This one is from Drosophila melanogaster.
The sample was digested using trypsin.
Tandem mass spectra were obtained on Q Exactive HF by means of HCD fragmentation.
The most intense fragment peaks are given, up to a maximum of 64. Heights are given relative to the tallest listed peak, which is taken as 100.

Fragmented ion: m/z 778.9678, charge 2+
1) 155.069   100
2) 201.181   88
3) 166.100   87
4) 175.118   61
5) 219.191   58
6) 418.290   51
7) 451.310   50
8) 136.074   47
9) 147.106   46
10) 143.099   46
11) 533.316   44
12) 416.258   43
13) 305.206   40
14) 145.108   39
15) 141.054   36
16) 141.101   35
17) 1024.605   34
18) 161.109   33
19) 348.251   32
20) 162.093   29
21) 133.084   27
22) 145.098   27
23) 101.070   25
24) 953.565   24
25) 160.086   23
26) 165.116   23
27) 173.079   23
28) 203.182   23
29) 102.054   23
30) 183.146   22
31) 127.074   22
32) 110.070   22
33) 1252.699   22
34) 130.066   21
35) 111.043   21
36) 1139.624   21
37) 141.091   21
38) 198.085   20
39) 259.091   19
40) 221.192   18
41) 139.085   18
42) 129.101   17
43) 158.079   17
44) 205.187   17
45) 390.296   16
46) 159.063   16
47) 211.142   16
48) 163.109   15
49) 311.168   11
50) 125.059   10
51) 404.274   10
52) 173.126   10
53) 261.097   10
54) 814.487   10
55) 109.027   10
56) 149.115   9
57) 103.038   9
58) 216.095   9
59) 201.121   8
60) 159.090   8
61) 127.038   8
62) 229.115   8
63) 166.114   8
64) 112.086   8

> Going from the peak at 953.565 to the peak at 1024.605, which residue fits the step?
Subtraction gives 71.040, which matches the residue mass of alanine (A) (71.037).

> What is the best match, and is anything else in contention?
1. [iTRAQ8plex]-IDAPLVLDQLR, probability 0.99

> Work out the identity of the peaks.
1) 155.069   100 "?"
2) 201.181   88 "?"
3) 166.100   87 "?"
4) 175.118   61 "y1"
5) 219.191   58 "?"
6) 418.290   51 "b1"
7) 451.310   50 "?"
8) 136.074   47 "?"
9) 147.106   46 "?"
10) 143.099   46 "?"
11) 533.316   44 "b2"
12) 416.258   43 "y3"
13) 305.206   40 "cleaved tag"
14) 145.108   39 "?"
15) 141.054   36 "?"
16) 141.101   35 "?"
17) 1024.605   34 "y9"
18) 161.109   33 "?"
19) 348.251   32 "?"
20) 162.093   29 "?"
21) 133.084   27 "?"
22) 145.098   27 "?"
23) 101.070   25 "Imm-Q"
24) 953.565   24 "y8"
25) 160.086   23 "?"
26) 165.116   23 "?"
27) 173.079   23 "?"
28) 203.182   23 "?"
29) 102.054   23 "?"
30) 183.146   22 "?"
31) 127.074   22 "?"
32) 110.070   22 "?"
33) 1252.699   22 "b9-NH3"
34) 130.066   21 "?"
35) 111.043   21 "?"
36) 1139.624   21 "y10"
37) 141.091   21 "?"
38) 198.085   20 "?"
39) 259.091   19 "?"
40) 221.192   18 "?"
41) 139.085   18 "?"
42) 129.101   17 "?"
43) 158.079   17 "?"
44) 205.187   17 "?"
45) 390.296   16 "a1"
46) 159.063   16 "?"
47) 211.142   16 "?"
48) 163.109   15 "?"
49) 311.168   11 "?"
50) 125.059   10 "?"
51) 404.274   10 "?"
52) 173.126   10 "?"
53) 261.097   10 "?"
54) 814.487   10 "b5"
55) 109.027   10 "?"
56) 149.115   9 "?"
57) 103.038   9 "?"
58) 216.095   9 "?"
59) 201.121   8 "?"
60) 159.090   8 "?"
61) 127.038   8 "?"
62) 229.115   8 "?"
63) 166.114   8 "?"
64) 112.086   8 "Imm-R-NH3"

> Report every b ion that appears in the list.
b1, b2 and b5.

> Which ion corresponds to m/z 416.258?
The annotation at m/z 416.258 is y3, which stands for the last 3 residues (QLR), charge 1+.

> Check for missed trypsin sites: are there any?
Count: 0.